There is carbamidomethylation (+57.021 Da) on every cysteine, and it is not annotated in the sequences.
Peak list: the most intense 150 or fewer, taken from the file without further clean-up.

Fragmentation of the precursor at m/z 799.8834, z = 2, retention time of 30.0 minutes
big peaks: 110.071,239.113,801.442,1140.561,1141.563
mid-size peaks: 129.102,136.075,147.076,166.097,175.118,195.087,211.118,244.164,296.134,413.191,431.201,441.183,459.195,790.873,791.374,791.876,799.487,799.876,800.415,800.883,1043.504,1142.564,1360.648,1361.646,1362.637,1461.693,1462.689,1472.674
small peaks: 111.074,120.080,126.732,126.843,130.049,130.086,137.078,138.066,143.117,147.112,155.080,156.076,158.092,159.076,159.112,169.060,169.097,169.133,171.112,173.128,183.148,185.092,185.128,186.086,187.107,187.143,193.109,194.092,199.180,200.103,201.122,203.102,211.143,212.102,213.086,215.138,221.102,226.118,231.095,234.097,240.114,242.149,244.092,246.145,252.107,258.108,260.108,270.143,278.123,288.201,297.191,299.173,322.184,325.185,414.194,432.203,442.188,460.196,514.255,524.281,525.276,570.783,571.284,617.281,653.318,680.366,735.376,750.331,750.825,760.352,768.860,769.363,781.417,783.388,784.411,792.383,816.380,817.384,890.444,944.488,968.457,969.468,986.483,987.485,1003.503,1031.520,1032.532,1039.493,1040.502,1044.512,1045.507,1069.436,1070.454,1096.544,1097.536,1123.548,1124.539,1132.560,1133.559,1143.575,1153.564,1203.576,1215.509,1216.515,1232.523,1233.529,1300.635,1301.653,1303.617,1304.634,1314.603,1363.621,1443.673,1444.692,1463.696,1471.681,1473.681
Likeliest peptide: HTGYPGGIYETTFR
How sure: very strong
Mods: none | Elemental formula: C73H103N19O22 | Calculated mass: 1597.7525 Da | Error: -0.2 ppm | Matched intensity: 57% | Cleavages seen: 11 of 13
Assignments: 110.071: imm(H), 1140.561: y10, 1141.563: y10 M+1, 239.113: b2, 136.075: imm(Y), 1360.648: y12, 1361.646: y12 M+1, 1461.693: y13, 790.873: parent-H2O^2, 791.374: parent-H2O^2 M+1, 431.201: a4, 1462.689: y13 M+1, 799.876: parent^2, 459.195: b4, 175.118: y1, 1142.564: y10 M+2, 1043.504: y9, 791.876: parent-H2O^2 M+2, 296.134: b3, 441.183: b4-H2O, 211.118: a2, 120.080: imm(F), 1463.696: y13 M+2, 1303.617: y11, 524.281: y4, 570.783: y10^2, 816.380: y6, 1044.512: y9 M+1, 571.284: y10^2 M+1, 231.095: ET internal, 111.074: imm(H) M+1, 792.383: parent-H2O^2 M+3, 240.114: b2 M+1, 783.388: b8, 1123.548: y10-NH3, 1143.575: y10 M+3, 158.092: y1-NH3, 986.483: y8, 460.196: b4 M+1, 432.203: a4 M+1, 213.086: ET-H2O internal, 278.123: b3-H2O, 171.112: GI internal, 185.092: TT-H2O internal, 212.102: PGG internal, 442.188: b4-H2O M+1, 987.485: y8 M+1, 143.117: GI-CO internal, 969.468: y8-NH3, 653.318: y5, 137.078: imm(Y) M+1, 1444.692: y13-NH3, 1443.673: y13-H2O, 325.185: PGGI internal, 817.384: y6 M+1, 221.102: b2-H2O, 159.076: TG internal, 322.184: y2, 155.080: PG internal, 1045.507: y9 M+2, 203.102: TT internal

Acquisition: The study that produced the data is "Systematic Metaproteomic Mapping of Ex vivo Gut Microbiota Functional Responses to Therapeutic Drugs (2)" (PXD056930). Recorded for this sample: organism: human gut metagenome; material: feces (ex vivo cultured gut microbiota). The protein sample was treated with trypsin for digestion. Fragmentation was carried out by HCD, with Orbitrap Exploris 480 as the instrument.